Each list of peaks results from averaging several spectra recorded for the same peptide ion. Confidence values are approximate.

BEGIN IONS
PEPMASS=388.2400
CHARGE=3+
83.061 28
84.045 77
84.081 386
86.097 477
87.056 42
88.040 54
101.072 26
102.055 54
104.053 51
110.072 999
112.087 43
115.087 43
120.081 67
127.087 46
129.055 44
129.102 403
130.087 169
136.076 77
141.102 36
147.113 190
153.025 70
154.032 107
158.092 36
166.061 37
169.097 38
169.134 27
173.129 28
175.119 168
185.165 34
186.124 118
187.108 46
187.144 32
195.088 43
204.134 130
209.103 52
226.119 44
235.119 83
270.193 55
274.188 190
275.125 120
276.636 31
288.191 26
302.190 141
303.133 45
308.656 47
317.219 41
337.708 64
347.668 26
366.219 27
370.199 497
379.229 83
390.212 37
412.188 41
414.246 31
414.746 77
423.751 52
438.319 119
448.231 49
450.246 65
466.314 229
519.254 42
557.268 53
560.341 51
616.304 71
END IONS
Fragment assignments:
- 84.081: immonium K-NH3
- 86.097: immonium L/I
- 110.072: immonium H
- 112.087: immonium R-NH3
- 127.087: b2-NH3++
- 129.102: y1-H2O
- 130.087: y1-NH3
- 147.113: y1
- 175.119: b3-H2O++
- 186.124: y2-H2O
- 187.108: y2-NH3
- 204.134: y2
- 209.103: internal-HA
- 270.193: b2
- 302.190: b5++
- 317.219: y3
- 337.708: b6++
- 379.229: b7-H2O++
- 414.746: b8-H2O++
- 423.751: b8++
- 438.319: a4
- 466.314: b4
- 560.341: y6
Top candidate: RLPVHATAIGK - 0.99
Mods: none
Molecular formula: C52H91N17O13
Explained intensity: 62%
Cleavages seen: 7 of 10
From protein: HTH-type transcriptional regulator XynR (xynR, P77300)
Position in protein: 131-141
Residues the ladder does not order: R1-L2, P3-V4, T7-A8

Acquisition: The biological material was derived from Escherichia coli. Fragmentation technique: HCD.